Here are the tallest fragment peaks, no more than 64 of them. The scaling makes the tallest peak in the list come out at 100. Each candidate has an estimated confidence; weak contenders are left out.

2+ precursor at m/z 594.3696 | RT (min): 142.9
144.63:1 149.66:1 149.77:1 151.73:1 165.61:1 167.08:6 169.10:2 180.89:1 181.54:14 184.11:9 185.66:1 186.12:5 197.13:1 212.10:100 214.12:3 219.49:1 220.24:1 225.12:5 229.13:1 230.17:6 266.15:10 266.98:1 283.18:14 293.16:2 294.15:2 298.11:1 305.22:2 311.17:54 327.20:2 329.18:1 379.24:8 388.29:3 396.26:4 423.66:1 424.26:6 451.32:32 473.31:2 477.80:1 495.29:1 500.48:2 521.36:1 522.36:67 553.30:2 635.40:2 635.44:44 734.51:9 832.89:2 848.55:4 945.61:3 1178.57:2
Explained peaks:
  451.32 y1 +K[TMTpro]
  522.36 y2 +A
  635.44 y3 +L
  734.51 y4 +V
  848.55 y5 +N
  945.61 y6 +P
  473.31 y6^2
  553.30 b5
  225.12 b2-H2O
  311.17 internal VPN
  327.20 internal NVL
  424.26 internal PNVL
  495.29 internal PNVLA
  305.22 whole tag
Rank 1: [Acetyl]-TVPNVLAK[TMTpro] (confidence 99%)
Calculated monoisotopic mass: 1186.7246 Da | Backbone bonds with an ion: 6 of 7 | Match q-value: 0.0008 | Protein match: Breast cancer anti-estrogen resistance protein 1 (Bcar1, Q61140) | Protein positions: 2-9 | Residues whose order the peaks leave open: T1-V2

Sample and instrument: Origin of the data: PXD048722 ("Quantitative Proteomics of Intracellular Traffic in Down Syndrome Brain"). The sample derives from Mus musculus. Sample conditions: strain: Ts65Dn x B6C3F1 offspring; material: cerebral cortex synaptic fraction; extract: Triton-insoluble synaptic fraction. Digestion was done with trypsin. MS instrument: Orbitrap Fusion.